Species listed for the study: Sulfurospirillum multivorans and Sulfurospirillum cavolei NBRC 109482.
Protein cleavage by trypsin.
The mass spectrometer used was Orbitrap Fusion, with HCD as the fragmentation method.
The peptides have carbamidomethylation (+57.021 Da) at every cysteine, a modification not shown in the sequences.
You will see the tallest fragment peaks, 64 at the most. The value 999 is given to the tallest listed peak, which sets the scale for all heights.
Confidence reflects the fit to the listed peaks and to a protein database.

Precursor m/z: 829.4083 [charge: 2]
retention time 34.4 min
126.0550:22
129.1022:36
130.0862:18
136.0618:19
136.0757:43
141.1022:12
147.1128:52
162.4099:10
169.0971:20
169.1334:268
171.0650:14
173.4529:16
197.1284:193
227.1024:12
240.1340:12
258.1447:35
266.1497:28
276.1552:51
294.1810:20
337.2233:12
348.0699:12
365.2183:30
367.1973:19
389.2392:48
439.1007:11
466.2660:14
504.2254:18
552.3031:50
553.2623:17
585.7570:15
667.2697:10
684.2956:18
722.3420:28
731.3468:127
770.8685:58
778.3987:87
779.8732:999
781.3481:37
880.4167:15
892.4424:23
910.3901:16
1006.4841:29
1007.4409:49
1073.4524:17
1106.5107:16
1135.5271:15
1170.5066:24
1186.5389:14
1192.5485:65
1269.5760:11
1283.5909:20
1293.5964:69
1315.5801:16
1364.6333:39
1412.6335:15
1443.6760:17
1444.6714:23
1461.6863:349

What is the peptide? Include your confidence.
VPPATGENNPEYLEK
Match confidence: 0.99

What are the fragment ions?
147.1128: y1, 276.1552: y2, 389.2392: y3, 552.3031: y4, 778.3987: y6, 892.4424: y7, 1006.4841: y8, 1135.5271: y9, 1192.5485: y10, 1293.5964: y11, 1364.6333: y12, 1461.6863: y13, 731.3468: y13 2+, 779.8732: y14 2+, 197.1284: b2, 294.1810: b3, 365.2183: b4, 466.2660: b5, 880.4167: b9, 1106.5107: b11, 1269.5760: b12, 129.1022: y1-H2O, 130.0862: y1-NH3, 258.1447: y2-H2O, 1443.6760: y13-H2O, 1444.6714: y13-NH3, 722.3420: y13-H2O 2+, 770.8685: y14-H2O 2+, 169.1334: a2, 337.2233: a4, 141.1022: internal-PA-CO, 169.0971: internal-PA, 227.1024: internal-PE, 266.1497: internal-PPA, 367.1973: internal-PPAT, 553.2623: internal-PPATGE, 136.0757: Imm-Y